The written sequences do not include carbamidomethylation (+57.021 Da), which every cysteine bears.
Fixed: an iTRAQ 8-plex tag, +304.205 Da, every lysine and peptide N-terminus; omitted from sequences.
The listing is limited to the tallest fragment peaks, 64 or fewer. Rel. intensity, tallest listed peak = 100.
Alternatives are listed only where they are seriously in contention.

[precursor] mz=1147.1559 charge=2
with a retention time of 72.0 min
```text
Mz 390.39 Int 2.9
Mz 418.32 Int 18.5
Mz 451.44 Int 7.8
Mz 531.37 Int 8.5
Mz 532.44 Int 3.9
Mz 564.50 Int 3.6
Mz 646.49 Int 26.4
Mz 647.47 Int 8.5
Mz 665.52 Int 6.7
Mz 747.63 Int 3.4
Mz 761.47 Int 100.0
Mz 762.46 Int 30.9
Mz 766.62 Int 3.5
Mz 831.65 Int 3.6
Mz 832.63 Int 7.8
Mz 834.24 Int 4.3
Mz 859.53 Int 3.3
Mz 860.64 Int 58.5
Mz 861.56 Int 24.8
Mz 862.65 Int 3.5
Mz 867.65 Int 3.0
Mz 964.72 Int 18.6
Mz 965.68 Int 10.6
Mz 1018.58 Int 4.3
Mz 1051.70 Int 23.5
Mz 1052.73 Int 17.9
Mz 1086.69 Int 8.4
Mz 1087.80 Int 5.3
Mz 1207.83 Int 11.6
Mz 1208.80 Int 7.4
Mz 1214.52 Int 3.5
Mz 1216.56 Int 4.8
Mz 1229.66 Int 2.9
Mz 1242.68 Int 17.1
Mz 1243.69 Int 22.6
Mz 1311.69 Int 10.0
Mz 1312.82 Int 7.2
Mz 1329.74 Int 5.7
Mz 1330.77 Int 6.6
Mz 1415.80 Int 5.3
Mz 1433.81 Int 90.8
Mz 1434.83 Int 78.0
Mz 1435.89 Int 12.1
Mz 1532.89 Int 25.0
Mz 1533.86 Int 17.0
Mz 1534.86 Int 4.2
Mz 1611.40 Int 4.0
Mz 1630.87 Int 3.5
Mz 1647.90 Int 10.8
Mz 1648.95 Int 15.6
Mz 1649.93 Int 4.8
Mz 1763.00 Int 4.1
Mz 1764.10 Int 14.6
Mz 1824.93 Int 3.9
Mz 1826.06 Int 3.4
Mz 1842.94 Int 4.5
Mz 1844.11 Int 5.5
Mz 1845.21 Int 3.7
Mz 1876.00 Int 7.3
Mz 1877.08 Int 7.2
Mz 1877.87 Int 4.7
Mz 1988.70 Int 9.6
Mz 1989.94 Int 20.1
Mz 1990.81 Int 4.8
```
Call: ILDDVPEGVSPTTTLK
Probability: 99%
Chemical formula: C88[13C]14H173N23[15N]2O33
Precursor mass error: -2.9 ppm
Explained intensity: 81%
Protein match: Protein RRP5 homolog (Pdcd11, D3ZNI3)
Residues: 1074-1089
Measured neutral mass: 2292.297 Da
Residues the ladder does not order: P6-E7, G8-V9
Peak annotations:
- 761.47: b4+
- 1433.81: y11+
- 1434.83: y11+ 13C
- 860.64: b5+
- 762.46: b4+ 13C
- 646.49: b3+
- 1532.89: y12+
- 861.56: b5+ 13C
- 1051.70: y7+
- 964.72: y6+
- 418.32: b1+
- 1052.73: y7+ 13C
- 1242.68: b9+
- 1533.86: y12+ 13C
- 1207.83: y9+
- 1647.90: y13+
- 965.68: y6+ 13C
- 1311.69: b10-H2O+
- 531.37: b2+
- 1086.69: b7+
- 832.63: a5+
- 451.44: y1+
- 1208.80: y9+ 13C
- 1876.00: y15+
- 1312.82: b10-H2O+ 13C
- 1877.08: y15+ 13C
- 665.52: y3+
- 1329.74: b10+
- 1844.11: b15+ 13C
- 1087.80: b7+ 13C
- 1415.80: y11-H2O+
- 1842.94: b15+
- 1763.00: y14+
- 532.44: b2+ 13C
- 1824.93: b15-H2O+
- 564.50: y2+
- 1630.87: y13-NH3+
- 766.62: y4+
- 1826.06: b15-H2O+ 13C
- 867.65: y5+
- 390.39: a1+

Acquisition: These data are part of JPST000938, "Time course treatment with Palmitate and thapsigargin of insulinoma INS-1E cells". organism=Rattus rattus. Conditions of this sample: material: INS-1E insulinoma cells; strain: INS-1E. Enzyme: trypsin. Fragmentation: CID; instrument: LTQ Orbitrap Velos. Fragment masses are of low resolution, good to about 0.5 m/z.